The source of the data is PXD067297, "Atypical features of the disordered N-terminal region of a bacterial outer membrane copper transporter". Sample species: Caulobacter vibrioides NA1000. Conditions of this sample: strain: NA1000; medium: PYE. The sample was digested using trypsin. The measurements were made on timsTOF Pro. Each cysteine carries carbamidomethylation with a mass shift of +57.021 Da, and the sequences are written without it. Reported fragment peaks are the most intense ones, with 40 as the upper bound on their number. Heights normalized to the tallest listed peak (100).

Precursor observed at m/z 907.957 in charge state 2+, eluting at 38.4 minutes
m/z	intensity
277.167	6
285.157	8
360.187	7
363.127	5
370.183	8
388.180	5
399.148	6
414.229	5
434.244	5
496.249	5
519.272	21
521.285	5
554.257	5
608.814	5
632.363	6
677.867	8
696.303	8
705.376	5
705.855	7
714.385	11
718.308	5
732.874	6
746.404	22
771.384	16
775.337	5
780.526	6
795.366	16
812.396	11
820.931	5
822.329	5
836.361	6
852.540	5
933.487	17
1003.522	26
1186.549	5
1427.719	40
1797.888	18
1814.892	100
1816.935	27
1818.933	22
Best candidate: SSVNPNNVAWNISGDIK [99%]
Calculated monoisotopic mass: 1813.8959 Da
Backbone bonds with an ion: 8 of 16
Source protein: Carboxypeptidase Q (CCNA_02627, A0A0H3CB13)
Protein positions: 246-262
Precursor neutral mass: 1813.899 Da
Specificity: one end was not made by the enzyme
Assignments:
- y5, 519.272
- y6, 632.363
- y7, 746.404
- y9, 1003.522
- y11 2+, 608.814
- y13, 1427.719
- y14 2+, 771.384
- y15 2+, 820.931
- b4, 388.180
- b8, 812.396
- y4-H2O, 414.229
- y13-H2O 2+, 705.376
- y13-NH3 2+, 705.855
- b7-NH3, 696.303
- b8-NH3, 795.366
- a4, 360.187
- precursor, 1814.892
- NVA internal, 285.157
- PNNVA internal, 496.249